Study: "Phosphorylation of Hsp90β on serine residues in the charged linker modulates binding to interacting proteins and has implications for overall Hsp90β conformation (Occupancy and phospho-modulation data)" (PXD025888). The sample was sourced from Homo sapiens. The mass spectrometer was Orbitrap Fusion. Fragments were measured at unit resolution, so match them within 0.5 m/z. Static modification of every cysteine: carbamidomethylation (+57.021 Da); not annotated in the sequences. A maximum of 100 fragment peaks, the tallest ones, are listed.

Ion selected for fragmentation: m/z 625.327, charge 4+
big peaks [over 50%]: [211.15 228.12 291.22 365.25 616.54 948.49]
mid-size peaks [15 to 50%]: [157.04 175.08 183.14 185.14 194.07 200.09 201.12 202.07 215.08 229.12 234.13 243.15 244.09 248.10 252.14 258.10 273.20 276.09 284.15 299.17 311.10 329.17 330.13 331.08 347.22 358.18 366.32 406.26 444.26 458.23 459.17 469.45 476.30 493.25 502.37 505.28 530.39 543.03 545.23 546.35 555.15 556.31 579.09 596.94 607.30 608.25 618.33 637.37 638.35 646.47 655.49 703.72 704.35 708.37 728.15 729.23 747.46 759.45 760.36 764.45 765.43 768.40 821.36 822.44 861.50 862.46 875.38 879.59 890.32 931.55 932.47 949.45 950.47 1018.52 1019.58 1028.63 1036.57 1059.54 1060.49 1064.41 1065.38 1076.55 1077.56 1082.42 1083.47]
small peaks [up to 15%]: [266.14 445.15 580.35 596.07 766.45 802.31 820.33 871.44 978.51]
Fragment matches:
291.22 → y2+
406.26 → y3+
505.28 → y4+
618.33 → y5+
747.46 → y6+
861.50 → y7+
948.49 → y8+
1076.55 → y9+
879.59 → y16++
1036.57 → y19++
228.12 → b2+
299.17 → b3+
556.31 → b5+
655.49 → b13++
273.20 → y2-H2O+
200.09 → a2+
862.46 → y7+ isotope
949.45 → y8+ isotope
1077.56 → y9+ isotope
Ranked matches:
#1 VQAQENAHGLSSSLQSNELVDK[+8.0142]K[+8.0142] (99%)
Calculated monoisotopic mass: 2497.2743 Da | Species: Homo sapiens